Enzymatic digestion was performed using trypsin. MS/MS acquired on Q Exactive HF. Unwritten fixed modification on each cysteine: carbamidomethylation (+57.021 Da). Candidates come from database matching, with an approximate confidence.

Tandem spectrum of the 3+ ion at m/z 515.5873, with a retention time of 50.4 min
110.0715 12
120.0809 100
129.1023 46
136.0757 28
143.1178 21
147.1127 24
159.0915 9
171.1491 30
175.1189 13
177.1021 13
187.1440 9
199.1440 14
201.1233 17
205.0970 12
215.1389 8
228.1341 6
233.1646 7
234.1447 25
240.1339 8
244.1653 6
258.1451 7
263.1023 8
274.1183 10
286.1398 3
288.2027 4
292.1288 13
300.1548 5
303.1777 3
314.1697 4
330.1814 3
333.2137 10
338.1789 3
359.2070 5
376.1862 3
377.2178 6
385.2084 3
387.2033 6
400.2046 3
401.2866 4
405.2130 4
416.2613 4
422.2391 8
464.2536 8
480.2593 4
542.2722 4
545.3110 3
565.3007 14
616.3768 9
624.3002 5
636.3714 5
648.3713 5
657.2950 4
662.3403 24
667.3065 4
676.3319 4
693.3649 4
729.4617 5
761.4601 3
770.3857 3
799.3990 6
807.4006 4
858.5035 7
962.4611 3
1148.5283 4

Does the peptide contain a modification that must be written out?
No, nothing to report.

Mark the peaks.
120.0809: Imm-F
129.1023: y1-H2O
147.1127: y1
177.1021: a2
205.0970: b2
234.1447: y2
240.1339: int GSL-H2O
258.1451: int GSL
274.1183: b3-H2O
292.1288: b3
333.2137: y3
338.1789: y6-H2O²⁺
376.1862: int LFD
377.2178: a4
387.2033: b4-H2O
405.2130: b4
464.2536: y4
565.3007: y5
667.3065: b6
676.3319: y6-NH3
693.3649: y6
807.4006: y7

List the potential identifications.
FGSLFDANQTMVSK (prob. 0.99)

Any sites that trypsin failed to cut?
No missed sites.

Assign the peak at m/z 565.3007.
You are looking at y5 at m/z 565.3007, which corresponds to the last 5 residues (TMVSK), charge 1+.